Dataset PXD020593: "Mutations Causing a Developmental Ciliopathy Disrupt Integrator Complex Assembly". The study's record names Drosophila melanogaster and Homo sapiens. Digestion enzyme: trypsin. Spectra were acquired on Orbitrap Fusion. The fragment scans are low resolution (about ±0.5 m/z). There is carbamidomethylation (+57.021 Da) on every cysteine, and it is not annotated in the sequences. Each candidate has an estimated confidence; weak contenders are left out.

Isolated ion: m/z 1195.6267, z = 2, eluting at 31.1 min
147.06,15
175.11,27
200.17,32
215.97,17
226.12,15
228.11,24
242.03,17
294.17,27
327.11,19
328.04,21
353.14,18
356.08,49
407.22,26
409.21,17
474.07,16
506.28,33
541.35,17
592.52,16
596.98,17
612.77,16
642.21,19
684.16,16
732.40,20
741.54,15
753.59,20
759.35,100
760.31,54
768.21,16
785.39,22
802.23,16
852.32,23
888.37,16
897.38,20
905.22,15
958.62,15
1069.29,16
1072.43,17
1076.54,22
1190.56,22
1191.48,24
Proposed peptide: NIQSEETLTALNSTEPGVVLFK (prob. 0.99)
Chemical formula: C105H172N26O37 | Calculated mass: 2389.2377 Da | Precursor mass error: +0.5 ppm | Bond coverage: 11 of 21 | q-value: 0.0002 | From protein: Mediator of RNA polymerase II transcription subunit 14 (MED14, Q9W0P8) | Protein positions: 1251-1272 | Organism: Drosophila melanogaster | Measured neutral mass: 2389.239 Da | Order not fixed by the main ion series: N1-I2, S4-T7, L8-L11, S13-T14, P16-V18
Fragment assignments: 147.06 y1; 200.17 a2; 228.11 b2; 294.17 y2; 328.04 a3; 356.08 b3; 407.22 y3; 506.28 y4; 684.16 b6-NH3; 759.35 y7; 760.31 y7 M+1; 785.39 b7-NH3; 802.23 b7; 888.37 y8; 897.38 b8-H2O; 1076.54 y10; 1190.56 y11